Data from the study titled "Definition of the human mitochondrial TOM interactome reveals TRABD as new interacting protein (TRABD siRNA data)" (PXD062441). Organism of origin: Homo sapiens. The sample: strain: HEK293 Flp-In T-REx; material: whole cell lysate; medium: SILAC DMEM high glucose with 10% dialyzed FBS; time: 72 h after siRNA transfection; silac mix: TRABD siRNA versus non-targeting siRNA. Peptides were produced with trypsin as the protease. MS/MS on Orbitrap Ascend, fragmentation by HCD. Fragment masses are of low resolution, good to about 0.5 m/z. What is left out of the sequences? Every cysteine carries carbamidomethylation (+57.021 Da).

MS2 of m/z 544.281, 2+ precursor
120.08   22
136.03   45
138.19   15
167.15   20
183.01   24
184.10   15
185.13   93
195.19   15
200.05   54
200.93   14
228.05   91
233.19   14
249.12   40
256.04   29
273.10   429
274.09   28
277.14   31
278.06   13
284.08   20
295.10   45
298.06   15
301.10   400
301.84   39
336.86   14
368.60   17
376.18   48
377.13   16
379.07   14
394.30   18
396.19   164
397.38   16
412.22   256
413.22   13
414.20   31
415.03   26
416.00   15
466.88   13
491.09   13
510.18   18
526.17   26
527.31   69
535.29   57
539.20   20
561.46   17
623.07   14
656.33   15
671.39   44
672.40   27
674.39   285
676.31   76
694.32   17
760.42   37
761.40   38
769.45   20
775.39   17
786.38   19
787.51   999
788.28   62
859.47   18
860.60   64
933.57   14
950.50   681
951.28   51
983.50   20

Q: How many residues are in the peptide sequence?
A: 8 amino acid residues.

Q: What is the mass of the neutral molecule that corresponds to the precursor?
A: Multiplying (m/z − 1.00728) by 2 gives a neutral mass of 1086.547 Da.

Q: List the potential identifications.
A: HYLFDVQR(+10) (0.99)

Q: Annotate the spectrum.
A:
- 185.13: y1
- 412.22: y3
- 527.31: y4
- 674.39: y5
- 787.51: y6
- 950.50: y7
- 301.10: b2
- 414.20: b3
- 676.31: b5
- 775.39: b6
- 167.15: y1-H2O
- 295.10: y2-H2O
- 769.45: y6-H2O
- 284.08: b2-NH3
- 396.19: b3-H2O
- 273.10: a2
- 535.29: p-H2O 2+
- 120.08: immonium F
- 136.03: immonium Y
- 397.38: b3-H2O isotope
- 413.22: y3 isotope

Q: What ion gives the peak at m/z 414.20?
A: The ion b3 gives the peak at m/z 414.20; it corresponds to the first 3 residues (HYL), charge 1+.